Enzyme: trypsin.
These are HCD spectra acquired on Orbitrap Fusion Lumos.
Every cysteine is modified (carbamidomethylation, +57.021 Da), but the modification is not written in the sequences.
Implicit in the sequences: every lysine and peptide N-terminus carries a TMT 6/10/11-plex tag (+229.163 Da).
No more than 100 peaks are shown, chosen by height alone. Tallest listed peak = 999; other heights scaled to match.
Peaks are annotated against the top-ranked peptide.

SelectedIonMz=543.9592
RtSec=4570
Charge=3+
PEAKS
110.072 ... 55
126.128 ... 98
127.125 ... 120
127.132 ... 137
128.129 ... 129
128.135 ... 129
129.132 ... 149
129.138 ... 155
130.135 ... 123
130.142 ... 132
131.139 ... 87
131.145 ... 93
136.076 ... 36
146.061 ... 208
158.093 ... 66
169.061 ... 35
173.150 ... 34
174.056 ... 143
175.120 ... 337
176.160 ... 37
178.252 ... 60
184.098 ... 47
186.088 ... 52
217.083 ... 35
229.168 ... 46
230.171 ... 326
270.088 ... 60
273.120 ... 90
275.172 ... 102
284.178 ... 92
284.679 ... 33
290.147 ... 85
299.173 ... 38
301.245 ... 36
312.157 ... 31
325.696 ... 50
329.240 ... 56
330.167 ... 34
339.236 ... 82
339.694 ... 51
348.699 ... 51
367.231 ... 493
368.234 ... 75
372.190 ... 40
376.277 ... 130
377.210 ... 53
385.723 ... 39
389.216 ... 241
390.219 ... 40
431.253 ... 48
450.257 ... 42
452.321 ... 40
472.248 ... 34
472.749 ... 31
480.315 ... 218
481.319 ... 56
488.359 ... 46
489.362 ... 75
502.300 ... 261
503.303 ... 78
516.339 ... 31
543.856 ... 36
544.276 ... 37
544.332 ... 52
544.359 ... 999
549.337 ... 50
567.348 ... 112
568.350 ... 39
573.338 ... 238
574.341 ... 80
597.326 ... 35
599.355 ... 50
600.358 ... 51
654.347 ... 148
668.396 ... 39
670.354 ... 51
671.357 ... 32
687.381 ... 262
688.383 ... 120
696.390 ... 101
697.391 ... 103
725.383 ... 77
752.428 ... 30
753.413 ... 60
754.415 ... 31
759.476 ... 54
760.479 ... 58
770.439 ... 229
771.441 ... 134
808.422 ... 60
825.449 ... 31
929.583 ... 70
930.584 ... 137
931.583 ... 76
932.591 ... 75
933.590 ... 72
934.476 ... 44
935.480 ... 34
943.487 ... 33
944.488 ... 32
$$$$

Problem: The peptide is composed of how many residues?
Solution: Residues: 12.

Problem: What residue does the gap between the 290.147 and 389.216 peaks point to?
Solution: The gap comes to 99.069. The residue that fits is valine (V), residue mass 99.068.

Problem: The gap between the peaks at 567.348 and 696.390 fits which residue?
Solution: The gap is 129.042, which matches glutamate (E), residue mass 129.043.

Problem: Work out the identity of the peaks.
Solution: y1 = 175.120, y2 = 290.147, y3 = 389.216, y4 = 502.300, y5 = 573.338, y6 = 687.381, y8 = 934.476, b1 = 367.231, b2 = 480.315, b3 = 567.348, b3^2+ = 284.178, b4 = 696.390, b4^2+ = 348.699, b5 = 753.413, b5^2+ = 377.210, b6 = 943.487, b6^2+ = 472.248, y1-17 = 158.093, y2-17 = 273.120, y3-17 = 372.190, y6-17 = 670.354, b3-18 = 549.337, b3-18^2+ = 275.172, b4-18^2+ = 339.694, a1 = 339.236, a2 = 452.321, a4 = 668.396, internal-NA = 186.088, internal-SE = 217.083, internal-NAL = 299.173, internal-LSE-18 = 312.157, internal-LSE = 330.167, immonium H = 110.072, tag ion = 230.171, reporter = 126.128, reporter = 127.125, reporter = 127.132, reporter = 128.129, reporter = 128.135, reporter = 129.132, reporter = 129.138, reporter = 130.135, reporter = 130.142, reporter = 131.139, reporter = 131.145, b3^2+ isotope = 284.679, b1 isotope = 368.234, y3 isotope = 390.219, b6^2+ isotope = 472.749, b2 isotope = 481.319, y4 isotope = 503.303, b3 isotope = 568.350, y5 isotope = 574.341, y6-17 isotope = 671.357, y6 isotope = 688.383, b5 isotope = 754.415, y8 isotope = 935.480, b6 isotope = 944.488

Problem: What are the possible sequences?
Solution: HLSEGW[+3.9949]NALVDR (probable)

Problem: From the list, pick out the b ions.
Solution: b1, b2, b3, b4, b5 and b6.

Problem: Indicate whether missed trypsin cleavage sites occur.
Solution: There are none.

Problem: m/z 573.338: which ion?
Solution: mz=573.338; ion=y5; description=the last 5 residues (ALVDR), charge 1+

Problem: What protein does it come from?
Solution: Swt1-like HEPN domain-containing protein (Dhaf_0639, B8FV58), residues 589 to 600.